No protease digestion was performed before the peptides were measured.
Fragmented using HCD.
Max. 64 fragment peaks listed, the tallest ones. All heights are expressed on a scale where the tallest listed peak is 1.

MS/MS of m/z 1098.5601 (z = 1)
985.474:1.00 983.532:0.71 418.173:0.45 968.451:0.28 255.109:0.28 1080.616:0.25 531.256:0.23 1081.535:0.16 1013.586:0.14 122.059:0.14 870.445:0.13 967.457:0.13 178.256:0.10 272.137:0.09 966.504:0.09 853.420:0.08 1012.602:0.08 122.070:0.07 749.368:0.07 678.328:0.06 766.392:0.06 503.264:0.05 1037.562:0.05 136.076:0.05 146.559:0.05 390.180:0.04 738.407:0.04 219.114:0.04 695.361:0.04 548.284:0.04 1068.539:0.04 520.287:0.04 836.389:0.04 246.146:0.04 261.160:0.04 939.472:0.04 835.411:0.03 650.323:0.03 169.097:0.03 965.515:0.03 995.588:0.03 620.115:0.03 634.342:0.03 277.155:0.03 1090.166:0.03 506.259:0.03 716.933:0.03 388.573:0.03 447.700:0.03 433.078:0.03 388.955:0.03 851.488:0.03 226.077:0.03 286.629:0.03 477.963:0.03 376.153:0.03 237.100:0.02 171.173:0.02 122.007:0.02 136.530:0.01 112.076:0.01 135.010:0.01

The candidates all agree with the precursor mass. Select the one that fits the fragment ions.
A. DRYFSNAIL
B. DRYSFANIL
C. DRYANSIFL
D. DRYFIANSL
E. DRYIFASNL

Candidate E, DRYIFASNL. Match counts for b and y ions: 3 for A, 3 for B, 3 for C, 5 for D and 8 for E.

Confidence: 0.99
Ions assigned:
ion	m/z
y2	246.146
y8	983.532
b2	272.137
b4	548.284
b5	695.361
b6	766.392
b7	853.420
b8	967.457
y8-H2O	965.515
y8-NH3	966.504
b4-NH3	531.256
b5-NH3	678.328
b6-NH3	749.368
b7-H2O	835.411
b7-NH3	836.389
a4	520.287
a8	939.472
prec-NH3	1081.535
Imm-Y	136.076